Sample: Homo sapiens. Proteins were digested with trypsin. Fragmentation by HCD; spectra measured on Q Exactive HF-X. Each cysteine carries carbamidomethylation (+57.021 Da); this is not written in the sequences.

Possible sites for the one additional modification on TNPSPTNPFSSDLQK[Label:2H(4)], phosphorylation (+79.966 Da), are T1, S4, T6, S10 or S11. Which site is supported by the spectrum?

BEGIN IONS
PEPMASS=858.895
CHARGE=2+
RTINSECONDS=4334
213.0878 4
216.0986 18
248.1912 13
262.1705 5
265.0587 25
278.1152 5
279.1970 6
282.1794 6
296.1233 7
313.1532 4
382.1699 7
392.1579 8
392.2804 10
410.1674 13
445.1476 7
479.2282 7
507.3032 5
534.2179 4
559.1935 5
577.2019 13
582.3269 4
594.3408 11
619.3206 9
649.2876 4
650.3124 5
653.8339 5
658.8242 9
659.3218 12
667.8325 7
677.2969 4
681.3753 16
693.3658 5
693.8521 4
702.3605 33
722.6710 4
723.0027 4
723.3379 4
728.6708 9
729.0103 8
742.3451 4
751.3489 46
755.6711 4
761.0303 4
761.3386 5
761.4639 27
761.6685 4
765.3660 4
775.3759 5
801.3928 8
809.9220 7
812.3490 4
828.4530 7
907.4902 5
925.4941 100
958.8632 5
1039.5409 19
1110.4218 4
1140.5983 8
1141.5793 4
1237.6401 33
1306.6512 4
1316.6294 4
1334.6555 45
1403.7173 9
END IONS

Modification at S4 explains b5+ at 577.2019, y11++ at 619.3206 and y11+ at 1237.6401; modification at T6 does not. b2+ at 216.0986, b3+ at 313.1532 and y13++ at 751.3489 can be explained by S4 but not by T1. Compatible with y8+ at 925.4941, y9+ at 1039.5409 and y11+ at 1237.6401: S4. Not compatible: S10. Result: site S4, TNPS[Phospho]PTNPFSSDLQK[Label:2H(4)].

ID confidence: 0.99
Annotated peaks: {"216.0986": "b2+", "262.1705": "y2-NH3+", "265.0587": "internal PS[Phospho]", "279.1970": "y2+", "296.1233": "b3-NH3+", "313.1532": "b3+", "382.1699": "b4-H3PO4+", "392.2804": "y3+", "479.2282": "b5-H3PO4+", "507.3032": "y4+", "534.2179": "internal PFSSD", "559.1935": "b5-H2O+", "577.2019": "b5+", "594.3408": "y5+", "619.3206": "y11++", "653.8339": "y12-H3PO4++", "681.3753": "y6+", "702.3605": "y13-H3PO4++", "742.3451": "y13-H2O++", "751.3489": "y13++", "828.4530": "y7+", "907.4902": "y8-H2O+", "925.4941": "y8+", "1039.5409": "y9+", "1140.5983": "y10+", "1237.6401": "y11+", "1306.6512": "y12-H3PO4+", "1403.7173": "y13-H3PO4+"}